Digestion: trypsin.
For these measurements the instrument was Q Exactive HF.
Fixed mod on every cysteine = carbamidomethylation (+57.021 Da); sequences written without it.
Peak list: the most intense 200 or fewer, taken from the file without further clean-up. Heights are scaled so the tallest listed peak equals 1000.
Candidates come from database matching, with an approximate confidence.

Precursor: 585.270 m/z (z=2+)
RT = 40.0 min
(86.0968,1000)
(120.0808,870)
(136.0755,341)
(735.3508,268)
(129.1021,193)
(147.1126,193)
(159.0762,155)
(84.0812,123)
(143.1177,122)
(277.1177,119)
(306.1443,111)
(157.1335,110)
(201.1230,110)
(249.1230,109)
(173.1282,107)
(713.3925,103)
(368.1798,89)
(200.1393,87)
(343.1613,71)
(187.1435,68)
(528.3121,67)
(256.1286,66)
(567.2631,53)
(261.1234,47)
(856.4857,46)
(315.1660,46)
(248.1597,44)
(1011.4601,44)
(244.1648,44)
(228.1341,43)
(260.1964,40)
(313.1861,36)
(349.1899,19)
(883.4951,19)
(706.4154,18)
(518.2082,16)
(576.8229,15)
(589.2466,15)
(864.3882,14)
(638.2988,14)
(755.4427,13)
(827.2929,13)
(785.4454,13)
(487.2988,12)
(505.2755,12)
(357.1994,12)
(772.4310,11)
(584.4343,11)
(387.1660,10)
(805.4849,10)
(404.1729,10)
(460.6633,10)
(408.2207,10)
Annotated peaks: 147.1126: y1; 349.1899: y3; 567.2631: y5; 638.2988: y6; 735.3508: y7; 368.1798: y7²⁺; 864.3882: y8; 1011.4601: y9; 159.0762: b2; 306.1443: b3; 129.1021: y1-H2O; 200.1393: y2-H2O; 201.1230: y2-NH3; 256.1286: internal-PAS; 387.1660: internal-PASM; 518.2082: internal-PASMM; 589.2466: internal-PASMMA; 84.0812: immonium K-NH3; 120.0808: immonium F
Proposed sequence: SAFEPASMMAK
P(correct): 0.99
Backbone bonds with an ion: 7 of 10
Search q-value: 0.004